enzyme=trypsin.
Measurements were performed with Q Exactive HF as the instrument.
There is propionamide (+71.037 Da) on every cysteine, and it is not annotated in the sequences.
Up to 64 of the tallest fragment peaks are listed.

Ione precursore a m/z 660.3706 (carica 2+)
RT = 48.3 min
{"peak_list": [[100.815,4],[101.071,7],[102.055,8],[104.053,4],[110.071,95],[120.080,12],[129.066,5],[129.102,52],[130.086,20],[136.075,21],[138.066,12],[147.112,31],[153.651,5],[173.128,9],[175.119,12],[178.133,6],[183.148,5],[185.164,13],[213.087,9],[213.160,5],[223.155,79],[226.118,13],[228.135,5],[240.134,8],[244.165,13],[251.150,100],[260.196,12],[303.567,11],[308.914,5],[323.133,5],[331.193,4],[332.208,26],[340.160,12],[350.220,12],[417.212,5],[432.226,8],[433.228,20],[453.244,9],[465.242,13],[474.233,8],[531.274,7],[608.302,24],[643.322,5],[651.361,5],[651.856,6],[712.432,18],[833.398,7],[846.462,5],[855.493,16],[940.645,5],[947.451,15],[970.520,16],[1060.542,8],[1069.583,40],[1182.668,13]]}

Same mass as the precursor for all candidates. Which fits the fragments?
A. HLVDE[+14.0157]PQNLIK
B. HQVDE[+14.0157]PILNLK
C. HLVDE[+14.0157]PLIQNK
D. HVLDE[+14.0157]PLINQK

The answer is A. Ion matches (b and y): 15 for A, 5 for B, 10 for C and 8 for D.

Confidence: very likely
Annotation: 101.07 = immonium Q, 110.07 = immonium H, 129.10 = y1-H2O, 130.09 = y1-NH3, 147.11 = y1, 185.16 = int LV-CO, 213.16 = int LV, 223.16 = a2, 226.12 = int PQ, 228.14 = int NL, 251.15 = b2, 260.20 = y2, 332.21 = b3-H2O, 340.16 = int PQN, 350.22 = b3, 417.21 = b7^2, 453.24 = int PQNL, 465.24 = b4, 474.23 = b8^2, 608.30 = b5, 651.36 = precursor-H2O^2, 651.86 = precursor-NH3^2, 712.43 = y6, 855.49 = y7, 947.45 = b8, 970.52 = y8, 1060.54 = b9, 1069.58 = y9, 1182.67 = y10